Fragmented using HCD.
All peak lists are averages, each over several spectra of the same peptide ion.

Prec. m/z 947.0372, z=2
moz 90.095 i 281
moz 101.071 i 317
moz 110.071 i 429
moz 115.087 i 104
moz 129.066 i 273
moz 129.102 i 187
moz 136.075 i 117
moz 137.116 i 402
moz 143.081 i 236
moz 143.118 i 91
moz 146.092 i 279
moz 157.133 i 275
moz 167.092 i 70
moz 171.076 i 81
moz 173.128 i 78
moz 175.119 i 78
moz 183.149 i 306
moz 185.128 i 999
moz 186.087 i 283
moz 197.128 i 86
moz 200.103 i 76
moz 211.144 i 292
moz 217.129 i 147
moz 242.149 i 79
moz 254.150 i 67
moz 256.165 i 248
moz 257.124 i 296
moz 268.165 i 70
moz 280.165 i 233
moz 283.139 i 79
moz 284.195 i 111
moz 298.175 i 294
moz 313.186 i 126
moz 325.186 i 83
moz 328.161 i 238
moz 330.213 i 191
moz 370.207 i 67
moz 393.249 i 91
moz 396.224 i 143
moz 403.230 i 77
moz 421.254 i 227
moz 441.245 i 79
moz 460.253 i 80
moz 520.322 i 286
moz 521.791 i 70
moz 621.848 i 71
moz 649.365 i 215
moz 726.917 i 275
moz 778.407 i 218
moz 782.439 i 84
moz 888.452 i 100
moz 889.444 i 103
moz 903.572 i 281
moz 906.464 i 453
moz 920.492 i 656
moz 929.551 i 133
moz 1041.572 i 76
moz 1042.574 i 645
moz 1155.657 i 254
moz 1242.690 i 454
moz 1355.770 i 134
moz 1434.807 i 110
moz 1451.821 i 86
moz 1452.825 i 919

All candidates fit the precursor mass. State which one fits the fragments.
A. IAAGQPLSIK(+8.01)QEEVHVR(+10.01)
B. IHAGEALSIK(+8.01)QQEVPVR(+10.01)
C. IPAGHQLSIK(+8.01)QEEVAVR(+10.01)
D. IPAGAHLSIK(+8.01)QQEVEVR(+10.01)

Answer: A (IAAGQPLSIK(+8.01)QEEVHVR(+10.01)). Per candidate, the matched b and y ions number 18 for A, 2 for B, 3 for C and 3 for D.

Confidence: high, 99%
Matched peaks:
101.07: immonium Q
110.07: immonium H
115.09: internal-AA-CO
129.07: internal-AG
143.08: internal-AA
157.13: a2
183.15: internal-PL-CO
185.13: b2
186.09: internal-GQ
200.10: internal-AAG
211.14: internal-PL
256.17: b3
257.12: internal-AGQ
280.17: internal-PLS-H2O
283.14: internal-GQP
284.20: y2
298.18: internal-PLS
313.19: b4
328.16: internal-AAGQ
396.22: internal-GQPL
421.25: y3
441.25: b5
520.32: y4
521.79: y8++
621.85: y10++
649.37: y5
726.92: y12++
778.41: y6
782.44: y13-NH3++
888.45: y7-H2O
889.44: y7-NH3
906.46: y7
1042.57: y8
1155.66: y9
1242.69: y10
1355.77: y11
1434.81: y12-H2O
1452.83: y12